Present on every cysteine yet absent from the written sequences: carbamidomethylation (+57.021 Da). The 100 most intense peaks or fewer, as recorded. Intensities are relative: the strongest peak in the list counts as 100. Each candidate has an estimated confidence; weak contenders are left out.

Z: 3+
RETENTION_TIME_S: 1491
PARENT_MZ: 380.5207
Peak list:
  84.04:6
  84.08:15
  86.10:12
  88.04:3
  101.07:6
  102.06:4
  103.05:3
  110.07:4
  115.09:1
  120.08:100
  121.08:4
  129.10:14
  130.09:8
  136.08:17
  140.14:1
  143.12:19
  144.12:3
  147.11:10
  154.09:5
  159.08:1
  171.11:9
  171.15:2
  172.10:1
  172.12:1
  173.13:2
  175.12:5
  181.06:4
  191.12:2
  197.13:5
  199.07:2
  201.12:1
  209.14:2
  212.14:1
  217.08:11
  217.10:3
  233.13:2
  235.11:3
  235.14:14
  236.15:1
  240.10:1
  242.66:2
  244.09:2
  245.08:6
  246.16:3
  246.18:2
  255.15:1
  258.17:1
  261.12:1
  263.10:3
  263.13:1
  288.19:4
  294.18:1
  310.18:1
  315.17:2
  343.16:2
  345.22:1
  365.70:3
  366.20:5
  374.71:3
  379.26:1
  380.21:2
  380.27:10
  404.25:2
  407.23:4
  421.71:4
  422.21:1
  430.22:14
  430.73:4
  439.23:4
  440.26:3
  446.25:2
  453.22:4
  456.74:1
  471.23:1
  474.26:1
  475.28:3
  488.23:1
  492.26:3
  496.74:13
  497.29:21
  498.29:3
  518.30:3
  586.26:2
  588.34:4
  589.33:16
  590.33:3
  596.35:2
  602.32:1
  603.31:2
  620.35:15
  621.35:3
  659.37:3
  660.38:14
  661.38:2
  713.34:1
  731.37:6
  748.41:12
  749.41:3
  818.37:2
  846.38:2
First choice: FDEQGRPYK 99%
Mods: none; Theoretical neutral mass: 1138.5407 Da; Protein: GMP reductase (guaB1, A0A9R0P5X9); Location: 374-382; Taxon: Amycolatopsis mediterranei; Neutral mass: 1138.540 Da; Stretches of unproven order: G5-R6
Annotated peaks: 84.04 = imm. E-18; 84.08 = imm. K-17; 88.04 = imm. D; 101.07 = imm. Q; 102.06 = imm. E; 120.08 = imm. F; 121.08 = imm. F+i; 129.10 = y1-18; 130.09 = y1-17; 136.08 = imm. Y; 147.11 = y1; 233.13 = internal-PY-28; 235.11 = a2; 245.08 = internal-DE; 261.12 = internal-PY; 263.10 = b2; 310.18 = y2; 366.20 = y6-17^2; 374.71 = y6^2; 407.23 = y3; 430.22 = y7-18^2; 430.73 = y7-18^2+i; 439.23 = y7^2; 471.23 = internal-EQGR; 496.74 = y8^2; 620.35 = y5; 621.35 = y5+i; 748.41 = y6

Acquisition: Sample organism: Amycolatopsis mediterranei S699. Experimental condition: material: cells. Proteins were subjected to digestion with trypsin. The instrument was Q Exactive.